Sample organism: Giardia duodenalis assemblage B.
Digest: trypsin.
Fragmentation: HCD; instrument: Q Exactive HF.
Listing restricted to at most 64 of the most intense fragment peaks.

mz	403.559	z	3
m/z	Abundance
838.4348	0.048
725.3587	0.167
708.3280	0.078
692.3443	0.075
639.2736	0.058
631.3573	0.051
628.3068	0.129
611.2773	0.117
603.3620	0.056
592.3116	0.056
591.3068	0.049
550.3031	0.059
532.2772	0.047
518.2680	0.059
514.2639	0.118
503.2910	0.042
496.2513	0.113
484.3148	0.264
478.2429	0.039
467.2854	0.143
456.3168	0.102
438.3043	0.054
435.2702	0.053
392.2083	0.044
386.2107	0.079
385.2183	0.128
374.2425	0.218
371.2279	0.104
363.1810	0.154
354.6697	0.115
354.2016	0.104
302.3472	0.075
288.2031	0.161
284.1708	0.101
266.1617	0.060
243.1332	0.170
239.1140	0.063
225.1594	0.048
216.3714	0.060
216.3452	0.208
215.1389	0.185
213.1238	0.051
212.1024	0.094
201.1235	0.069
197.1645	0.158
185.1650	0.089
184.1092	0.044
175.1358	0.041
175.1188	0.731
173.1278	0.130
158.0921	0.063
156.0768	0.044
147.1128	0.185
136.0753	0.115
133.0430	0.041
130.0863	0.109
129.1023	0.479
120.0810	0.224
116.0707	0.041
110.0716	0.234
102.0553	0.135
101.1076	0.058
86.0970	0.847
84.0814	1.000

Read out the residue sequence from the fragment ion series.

A neutral mass of 1207.655 Da follows from the precursor at m/z 403.559 with charge 3+.

y series, reading in from the C-terminus, initial value water plus a proton (19.018):
y1 147.1128: +128.0950 = K
y2 284.1708: +137.0580 = H
y3 385.2183: +101.0475 = T
y4 514.2639: +129.0456 = E
y5 628.3068: +114.0429 = N
y6 725.3587: +97.0519 = P
y7 838.4348: +113.0761 = L/I
The gap from the last y ion to the whole peptide (MH+) is 370.23, which corresponds to unidentified residues

b ladder as read from the N-terminus, with a proton (1.007) as the base:
b? 371.2279: +370.2206 = unidentified residues
b? 484.3148: +113.0869 = L/I

Together the steps give [gap 370.2206]LPNETHK, with each open stretch written as its mass. Read L as L or I.

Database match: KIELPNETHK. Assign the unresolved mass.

The gap of 370.2206 is KIE, calculated 370.222.
Whole peptide: calculated 1207.656 Da, measured 1207.655.

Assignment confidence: 99%
Ions assigned: y1 (147.1128); y2 (284.1708); y3 (385.2183); y4 (514.2639); y5 (628.3068); y6 (725.3587); y6++ (363.1810); y7 (838.4348); b3 (371.2279); b4 (484.3148); y1-H2O (129.1023); y1-NH3 (130.0863); y2-H2O (266.1617); y3-H2O++ (184.1092); y4-H2O (496.2513); y5-NH3 (611.2773); y6-NH3 (708.3280); y6-NH3++ (354.6697); y9-NH3++ (532.2772); b2-NH3 (225.1594); b3-NH3 (354.2016); b4-NH3 (467.2854); a1 (101.1076); a4 (456.3168); immonium K-NH3 (84.0814); immonium L/I (86.0970); immonium E (102.0553); immonium H (110.0716)